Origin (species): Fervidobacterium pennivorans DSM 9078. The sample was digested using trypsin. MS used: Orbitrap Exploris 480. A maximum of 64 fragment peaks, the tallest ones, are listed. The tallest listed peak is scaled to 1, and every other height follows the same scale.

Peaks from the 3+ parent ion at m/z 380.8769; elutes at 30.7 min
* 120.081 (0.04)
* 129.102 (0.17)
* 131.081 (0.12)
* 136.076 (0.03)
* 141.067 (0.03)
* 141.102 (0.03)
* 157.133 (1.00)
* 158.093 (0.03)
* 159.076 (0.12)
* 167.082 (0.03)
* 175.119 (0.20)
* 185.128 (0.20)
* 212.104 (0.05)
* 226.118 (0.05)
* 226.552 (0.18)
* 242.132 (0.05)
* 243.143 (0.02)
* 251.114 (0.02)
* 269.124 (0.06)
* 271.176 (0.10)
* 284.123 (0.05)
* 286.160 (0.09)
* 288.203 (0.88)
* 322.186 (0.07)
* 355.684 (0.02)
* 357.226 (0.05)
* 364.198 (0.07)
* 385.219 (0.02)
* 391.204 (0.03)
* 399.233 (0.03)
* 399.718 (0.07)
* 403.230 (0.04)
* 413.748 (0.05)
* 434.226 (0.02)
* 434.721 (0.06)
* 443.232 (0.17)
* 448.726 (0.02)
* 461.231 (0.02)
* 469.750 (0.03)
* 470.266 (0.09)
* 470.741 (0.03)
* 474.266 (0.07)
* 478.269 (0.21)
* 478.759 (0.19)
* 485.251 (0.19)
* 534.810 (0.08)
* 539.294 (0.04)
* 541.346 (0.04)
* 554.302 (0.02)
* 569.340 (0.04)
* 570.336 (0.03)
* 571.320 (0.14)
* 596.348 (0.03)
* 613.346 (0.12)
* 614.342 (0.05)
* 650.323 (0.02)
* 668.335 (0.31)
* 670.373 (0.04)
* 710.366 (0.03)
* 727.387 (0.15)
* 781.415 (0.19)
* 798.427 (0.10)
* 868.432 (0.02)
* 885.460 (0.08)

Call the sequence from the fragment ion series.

Precursor at m/z 380.8769 and 3+, hence neutral mass 1139.609 Da.

y series, C-terminal residue first, counted from water plus a proton (19.018):
y1 175.119: +156.101 = R
y2 322.186: +147.067 = F
y3 485.251: +163.065 = Y
y4 613.346: +128.095 = K
y5 727.387: +114.041 = N
y6 798.427: +71.040 = A
y7 885.460: +87.033 = S
From the last y ion to the whole peptide (MH+): 255.16 = maybe R + V; order not shown

What the steps support is [255.16]SANKYFR; they leave the rest open.

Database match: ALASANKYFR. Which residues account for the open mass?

The gap of 255.16 is ALA, calculated 255.158.
The whole peptide comes to 1139.609 Da, against 1139.609 measured.

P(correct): 99%
Annotation: 157.133 [a(2)], 185.128 [b(2)], 175.119 [y(1)], 485.251 [y(3)], 443.232 [y(7)++], 727.387 [y(5)], 159.076 [internal-AS], 131.081 [internal-AS-CO], 613.346 [y(4)], 798.427 [y(6)], 885.460 [y(7)], 322.186 [y(2)], 399.718 [y(6)++], 364.198 [y(5)++], 434.721 [y(7)-NH3++], 120.081 [immonium F], 391.204 [y(6)-NH3++], 158.093 [y(1)-NH3], 710.366 [y(5)-NH3], 136.076 [immonium Y], 469.750 [y(8)-H2O++], 141.067 [internal-AS-H2O], 434.226 [y(7)-H2O++], 868.432 [y(7)-NH3], 243.143 [internal-NK], 355.684 [y(5)-NH3++]